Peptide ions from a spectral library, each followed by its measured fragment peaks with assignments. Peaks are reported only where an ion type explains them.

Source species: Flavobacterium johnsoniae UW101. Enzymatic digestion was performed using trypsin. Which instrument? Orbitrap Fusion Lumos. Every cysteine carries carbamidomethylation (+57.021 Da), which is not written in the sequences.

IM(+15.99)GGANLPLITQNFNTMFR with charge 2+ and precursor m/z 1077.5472
175.119:44 <y1>
183.149:20 <int. LP-CO>
205.064:40 <int. M(+15.99)G>
211.144:58 <int. LP>
254.151:28 <b3-CH4SO>
261.127:52 <b2>
300.131:46 <int. GGAN>
318.148:39 <b3>
322.188:35 <y2>
333.123:65 <int. M(+15.99)GGA>
446.207:48 <b5>
496.250:69 <b6-CH4SO>
543.223:101 <b6-NH3>
560.250:109 <b6>
609.334:104 <b7-CH4SO>
668.317:32 <y5>
673.335:69 <b7>
929.428:69 <y7>
1057.488:86 <y8>
1158.535:365 <y9>
1271.621:99 <y10>
1384.709:59 <y11>
1464.736:85 <y12-NH3>
1481.757:999 <y12>
1594.838:87 <y13>
1708.868:63 <y14>
1836.952:35 <y16>
ID confidence: high, 99%

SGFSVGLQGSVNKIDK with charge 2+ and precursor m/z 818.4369
147.112:92 <y1>
244.128:132 <y2-H2O>
262.140:92 <y2>
292.129:246 <b3>
299.171:146 <int. GLQ>
361.150:461 <b4-H2O>
375.223:117 <y3>
379.159:140 <b4>
860.482:375 <y8>
971.515:231 <y9-NH3>
988.545:220 <y9>
1101.624:245 <y10>
1158.643:999 <y11>
1257.709:178 <y12>
ID confidence: high, 99%

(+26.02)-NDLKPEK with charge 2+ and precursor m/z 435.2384
102.055:25 <imm E>
113.070:235 <a1>
129.102:514 <y1-H2O>
130.085:187 <y1-NH3>
141.065:48 <b1>
147.112:337 <y1>
199.107:46 <int. PE-CO>
227.102:166 <int. PE>
228.097:131 <a2>
256.092:273 <b2>
258.143:88 <y2-H2O>
276.155:122 <y2>
341.182:41 <a3>
355.197:160 <y3-H2O>
369.176:54 <b3>
373.207:999 <y3>
426.725:99 <prec-NH3++>
501.302:152 <y4>
614.385:121 <y5>
711.402:61 <y6-H2O>
ID confidence: fairly high, 90%